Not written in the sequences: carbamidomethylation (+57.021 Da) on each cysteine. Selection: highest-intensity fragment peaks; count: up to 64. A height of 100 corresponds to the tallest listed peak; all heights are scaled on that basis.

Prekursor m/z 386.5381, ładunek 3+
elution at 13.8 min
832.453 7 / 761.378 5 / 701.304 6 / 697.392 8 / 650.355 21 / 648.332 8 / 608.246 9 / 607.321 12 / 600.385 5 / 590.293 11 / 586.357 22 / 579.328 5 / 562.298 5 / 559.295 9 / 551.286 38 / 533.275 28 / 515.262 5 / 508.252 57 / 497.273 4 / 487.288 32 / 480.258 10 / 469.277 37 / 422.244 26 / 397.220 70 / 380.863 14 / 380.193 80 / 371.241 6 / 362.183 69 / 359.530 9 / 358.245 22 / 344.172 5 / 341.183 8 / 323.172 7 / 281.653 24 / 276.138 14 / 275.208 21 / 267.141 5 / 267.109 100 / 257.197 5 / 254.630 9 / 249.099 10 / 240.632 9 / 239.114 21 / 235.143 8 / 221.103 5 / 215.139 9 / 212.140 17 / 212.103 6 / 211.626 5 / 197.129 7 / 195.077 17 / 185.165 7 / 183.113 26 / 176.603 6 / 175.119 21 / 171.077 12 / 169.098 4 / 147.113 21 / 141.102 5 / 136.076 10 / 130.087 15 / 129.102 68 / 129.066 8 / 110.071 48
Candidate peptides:
1. HELQVEM(+15.99)KK (0.99)
Formula: C49H84N14O16S
Precursor error: +1.2 ppm
Protein match: Protein diaphanous homolog 1 (DIAPH1, O60610)
Residues: 496-504
Organism: Homo sapiens
Precursor neutral mass: 1156.592 Da
Peaks accounted for: 267.109 = b2+; 380.193 = b3+; 362.183 = b3-H2O+; 129.102 = y1-H2O+; 508.252 = b4+; 110.071 = imm(H); 551.286 = y4+; 487.288 = y4-CH4SO+; 533.275 = y4-H2O+; 422.244 = y3+; 358.245 = y3-CH4SO+; 586.357 = y5-CH4SO+; 239.114 = a2+; 275.208 = y2+; 147.113 = y1+; 650.355 = y5+; 130.087 = y1-NH3+; 380.863 = precursor-NH3+++; 276.138 = int. M(+15.99)K; 607.321 = b5+; 590.293 = b5-NH3+; 480.258 = a4+; 249.099 = b2-H2O+; 254.630 = b4++; 579.328 = a5+; 257.197 = y2-H2O+; 267.141 = y4-H2O++; 211.626 = y3++

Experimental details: Taxon: Homo sapiens. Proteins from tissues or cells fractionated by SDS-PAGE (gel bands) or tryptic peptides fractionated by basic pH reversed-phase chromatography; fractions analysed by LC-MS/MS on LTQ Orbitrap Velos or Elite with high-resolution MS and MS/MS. Sample conditions: clinical group: histologically normal; time: adult; material: natural killer cells; extract: SDS-PAGE gel protein fractionation; method: gel fractionation, LTQ Orbitrap Elite; fraction: 10. The sample was digested using trypsin. The experiment used HCD for fragmentation.